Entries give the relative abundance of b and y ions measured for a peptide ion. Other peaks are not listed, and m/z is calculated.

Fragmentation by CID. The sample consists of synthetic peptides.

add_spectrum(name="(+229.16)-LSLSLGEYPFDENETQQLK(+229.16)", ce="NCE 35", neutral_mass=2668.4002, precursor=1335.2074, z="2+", mass=[376.276,430.286,489.360,543.370,617.418,630.402,743.486,745.477,789.404,800.508,846.525,929.551,975.567,1089.610,1092.614,1189.667,1218.653,1451.762,1480.748,1577.801,1580.805,1694.848,1740.864,1823.890,1869.907,1924.938,1926.928], rel_int=[4,9,9,16,8,29,24,7,2,24,19,93,10,23,94,4,69,56,5,100,11,5,35,6,7,2,27], label=["y1","b2","y2","b3","y3","b4","b5","y4","y11²⁺","b6","y5","b7","y6","y7","b8","b9","y8","b11","y10","y11","b12","b13","y12","b14","y13","b15","y14"])

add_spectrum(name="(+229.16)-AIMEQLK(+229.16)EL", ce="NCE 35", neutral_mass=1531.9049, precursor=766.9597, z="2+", mass=[301.207,414.291,545.332,618.402,636.891,674.374,701.412,731.486,802.433,859.545,915.517,988.588,1119.628,1232.712], rel_int=[26,29,20,32,74,33,100,25,25,29,21,27,47,30], label=["b1","b2","b3","y3","b7²⁺","b4","b8²⁺","y4","b5","y5","b6","y6","y7","y8"])

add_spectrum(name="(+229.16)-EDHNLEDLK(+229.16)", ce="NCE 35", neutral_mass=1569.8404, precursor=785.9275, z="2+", mass=[359.213,376.276,474.240,489.360,541.751,549.311,598.293,604.387,606.825,611.299,725.342,733.429,838.426,846.513,960.556,967.468,1082.495,1097.615,1195.579,1212.642], rel_int=[15,18,78,100,2,2,1,19,3,12,15,17,12,11,16,15,86,65,12,9], label=["b1","y1","b2","y2","b7²⁺","y7²⁺","b8²⁺","y3","y8²⁺","b3","b4","y4","b5","y5","y6","b6","b7","y7","b8","y8"])

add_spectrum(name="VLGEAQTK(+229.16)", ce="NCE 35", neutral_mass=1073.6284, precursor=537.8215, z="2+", mass=[213.160,270.181,338.713,376.276,399.224,403.234,431.745,470.261,477.323,488.287,598.320,605.382,676.419,699.367,805.462,862.483], rel_int=[22,7,8,80,36,4,26,47,100,21,27,76,76,25,7,47], label=["b2","b3","y4²⁺","y1","b4","y5²⁺","y6²⁺","b5","y2","y7²⁺","b6","y3","y4","b7","y5","y6"])

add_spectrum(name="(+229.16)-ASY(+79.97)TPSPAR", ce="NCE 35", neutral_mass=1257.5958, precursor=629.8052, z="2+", mass=[215.624,246.156,301.207,343.209,388.239,430.241,436.189,479.705,527.294,732.317,829.369,871.371,916.401,958.403,1013.454,1084.491], rel_int=[2,3,21,100,6,7,3,3,27,26,4,6,50,28,5,31], label=["y4²⁺","y2","b1","y3","b2","y4","y7²⁺","y8²⁺","y5","b4","b5","y7","b6","y8","b7","b8"])

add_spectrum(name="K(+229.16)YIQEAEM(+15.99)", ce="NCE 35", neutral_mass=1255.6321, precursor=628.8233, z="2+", mass=[295.096,366.133,446.260,481.779,495.176,521.328,546.300,623.234,634.413,736.318,762.471,891.514,962.551,1091.593], rel_int=[31,23,4,32,25,18,100,7,12,11,51,47,81,73], label=["y2","y3","b5²⁺","b6²⁺","y4","b2","b7²⁺","y5","b3","y6","b4","b5","b6","b7"])

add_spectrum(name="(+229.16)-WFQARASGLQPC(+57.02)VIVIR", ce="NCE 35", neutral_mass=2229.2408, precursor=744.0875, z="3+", mass=[288.203,387.271,416.250,428.757,459.761,492.787,495.280,500.355,538.796,549.329,563.318,567.306,577.839,599.424,621.355,623.848,656.874,687.878,691.377,734.924,736.404,759.455,762.414,770.443,816.419,834.472,856.507,865.954,908.007,918.515,922.496,972.030,984.566,989.552,1028.572,1076.584,1097.650,1133.605,1154.671,1241.703,1246.689,1312.741,1374.748], rel_int=[3,5,9,6,14,5,3,11,4,13,10,9,5,10,8,21,6,100,24,16,14,9,7,13,36,11,75,60,43,3,67,59,13,3,46,1,5,1,5,4,4,6,8], label=["y2","y3","b1","y7²⁺","b5²⁺","y8²⁺","b6²⁺","y4","b7²⁺","y9²⁺","b2","b8²⁺","y10²⁺","y5","y11²⁺","b9²⁺","y12²⁺","b10²⁺","b3","y13²⁺","b11²⁺","y6","b4","y14²⁺","b12²⁺","y15²⁺","y7","b13²⁺","y16²⁺","b5","b14²⁺","b15²⁺","y8","b6","b16²⁺","b7","y9","b8","y10","y11","b9","y12","b10"])

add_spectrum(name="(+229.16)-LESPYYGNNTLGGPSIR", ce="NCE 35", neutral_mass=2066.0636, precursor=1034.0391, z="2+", mass=[343.254,375.235,472.288,529.309,543.289,559.329,586.331,656.382,699.415,706.352,800.462,819.445,862.916,914.505,982.508,1028.548,1039.530,1085.570,1153.573,1248.633,1267.616,1368.663,1411.696,1481.747,1508.749,1538.769,1595.781,1692.843,1724.824,1779.875,1892.959], rel_int=[29,2,89,12,7,72,23,9,28,6,18,56,9,42,53,2,2,74,9,42,8,15,21,13,100,21,86,11,34,2,20], label=["b1","y3","y4","y5","y11²⁺","b3","y6","b4","y7","y13²⁺","y8","b5","y16²⁺","y9","b6","y10","b7","y11","b8","y12","b9","b10","y13","b11","y14","b12","y15","b14","y16","b15","b16"])

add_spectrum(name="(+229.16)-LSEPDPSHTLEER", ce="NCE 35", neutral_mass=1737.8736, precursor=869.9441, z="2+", mass=[304.162,343.254,430.286,559.329,647.336,771.409,782.888,784.395,968.480,1092.552,1180.559,1309.602,1396.634,1435.727,1564.769], rel_int=[2,4,4,17,2,95,1,2,100,1,14,1,5,4,3], label=["y2","b1","b2","b3","y5","b5","b12²⁺","y6","y8","b8","y10","y11","y12","b11","b12"])

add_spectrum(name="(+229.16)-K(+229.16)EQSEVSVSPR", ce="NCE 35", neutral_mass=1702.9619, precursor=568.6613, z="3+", mass=[175.119,272.172,273.156,294.218,359.204,387.211,422.768,430.727,458.272,466.284,494.757,530.806,545.304,559.278,580.340,587.428,623.856,644.373,673.390,716.906,765.432,773.415,860.447,988.506,1060.604,1117.548,1159.672], rel_int=[8,6,2,6,47,1,20,4,8,22,2,100,32,62,29,5,57,43,26,49,37,2,13,11,3,4,1], label=["y1","y2","y5²⁺","b1²⁺","y3","y7²⁺","b3²⁺","y8²⁺","y4","b4²⁺","y9²⁺","b5²⁺","y5","y10²⁺","b6²⁺","b1","b7²⁺","y6","b8²⁺","b9²⁺","b10²⁺","y7","y8","y9","b5","y10","b6"])

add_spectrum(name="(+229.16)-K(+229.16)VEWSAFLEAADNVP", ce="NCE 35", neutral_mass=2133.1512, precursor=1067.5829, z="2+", mass=[653.882,710.424,774.945,810.464,815.539,845.982,903.496,960.517,975.478,1001.618,1010.051,1046.515,1159.688,1306.756,1419.840,1548.883], rel_int=[2,2,5,6,1,5,15,36,2,5,100,4,1,1,2,1], label=["b7²⁺","b8²⁺","b9²⁺","b10²⁺","b3","b11²⁺","b12²⁺","b13²⁺","y9","b4","b14²⁺","y10","b6","b7","b8","b9"])